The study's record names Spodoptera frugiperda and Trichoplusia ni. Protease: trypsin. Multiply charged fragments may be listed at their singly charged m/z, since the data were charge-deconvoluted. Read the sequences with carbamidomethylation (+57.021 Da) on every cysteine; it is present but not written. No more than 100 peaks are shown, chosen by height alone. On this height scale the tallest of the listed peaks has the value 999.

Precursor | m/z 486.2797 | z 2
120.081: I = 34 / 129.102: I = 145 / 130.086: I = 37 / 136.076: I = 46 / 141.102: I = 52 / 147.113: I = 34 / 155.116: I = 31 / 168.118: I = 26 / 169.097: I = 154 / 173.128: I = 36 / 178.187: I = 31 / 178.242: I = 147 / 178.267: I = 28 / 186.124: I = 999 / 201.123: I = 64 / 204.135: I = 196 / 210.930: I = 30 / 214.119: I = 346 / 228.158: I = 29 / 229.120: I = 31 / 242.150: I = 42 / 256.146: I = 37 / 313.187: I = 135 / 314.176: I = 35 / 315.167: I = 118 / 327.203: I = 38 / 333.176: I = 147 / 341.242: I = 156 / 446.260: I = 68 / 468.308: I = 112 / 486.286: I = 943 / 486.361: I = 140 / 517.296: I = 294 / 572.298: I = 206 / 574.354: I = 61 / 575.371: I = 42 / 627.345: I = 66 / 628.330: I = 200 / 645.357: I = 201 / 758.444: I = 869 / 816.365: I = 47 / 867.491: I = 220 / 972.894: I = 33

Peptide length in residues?
It contains 9 residues.

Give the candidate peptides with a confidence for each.
NVLQALEGK
Chance of being right: 99%
Lower-ranked matches: none in contention

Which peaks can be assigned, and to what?
129.10 y(1)-H2O; 130.09 y(1)-NH3; 147.11 y(1); 186.12 a(2); 204.14 y(2); 214.12 b(2); 242.15 LQ internal; 313.19 LQA internal; 314.18 y(6)-H2O(2+); 315.17 y(3)-H2O; 327.20 b(3); 333.18 y(3); 446.26 y(4); 517.30 y(5); 627.35 y(6)-H2O; 628.33 y(6)-NH3; 645.36 y(6); 758.44 y(7)

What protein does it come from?
Glyoxylate reductase/hydroxypyruvate reductase (LOC113497316, A0A7E5VWY3, Trichoplusia ni), residues 308 to 316.

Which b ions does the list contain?
b2 and b3.

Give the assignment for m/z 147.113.
You are looking at y(1) at m/z 147.113, which corresponds to the last residue (K), charge 1+.

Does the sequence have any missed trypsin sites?
Missed sites: 0.